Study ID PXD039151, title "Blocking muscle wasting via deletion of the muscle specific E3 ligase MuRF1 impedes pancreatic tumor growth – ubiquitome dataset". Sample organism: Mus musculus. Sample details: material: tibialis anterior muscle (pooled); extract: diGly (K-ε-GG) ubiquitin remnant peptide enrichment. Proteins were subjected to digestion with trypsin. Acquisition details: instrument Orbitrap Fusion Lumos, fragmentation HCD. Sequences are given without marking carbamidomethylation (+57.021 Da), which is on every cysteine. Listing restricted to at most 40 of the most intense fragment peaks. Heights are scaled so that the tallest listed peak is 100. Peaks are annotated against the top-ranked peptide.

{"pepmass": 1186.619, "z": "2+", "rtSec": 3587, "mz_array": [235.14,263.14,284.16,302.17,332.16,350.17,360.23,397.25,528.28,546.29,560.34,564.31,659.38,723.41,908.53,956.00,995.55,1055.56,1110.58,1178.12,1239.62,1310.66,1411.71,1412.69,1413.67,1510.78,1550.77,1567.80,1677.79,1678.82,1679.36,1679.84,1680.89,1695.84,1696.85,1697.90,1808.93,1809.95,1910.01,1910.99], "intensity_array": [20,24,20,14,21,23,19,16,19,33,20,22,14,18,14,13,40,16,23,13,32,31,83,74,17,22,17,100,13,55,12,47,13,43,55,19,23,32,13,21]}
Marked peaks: 235.14: a2 | 263.14: b2 | 284.16: int SLT-H2O | 302.17: int SLT | 332.16: b3-H2O | 350.17: b3 | 360.23: y3 | 546.29: b5-H2O | 560.34: y5 | 564.31: b5 | 659.38: b6-H2O | 723.41: y6 | 908.53: y8 | 995.55: y9 | 1055.56: y20 2+ | 1110.58: y10 | 1178.12: prec-NH3 2+ | 1239.62: y11 | 1310.66: y12 | 1411.71: y13 | 1510.78: y14 | 1550.77: y15-NH3 | 1567.80: y15 | 1678.82: y16-NH3 | 1695.84: y16 | 1696.85: y16 iso1 | 1808.93: y17 | 1910.01: y18
Leading candidate: YVSLTIQGVTAEDSGKYSINVK
Certainty: 0.99
Molecular formula: C105H170N26O36 | Calculated mass: 2371.2271 Da | Explained intensity: 74% | Cleavages seen: 16 of 21 | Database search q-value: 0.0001 | Species: Mus musculus | Neutral mass: 2371.223 Da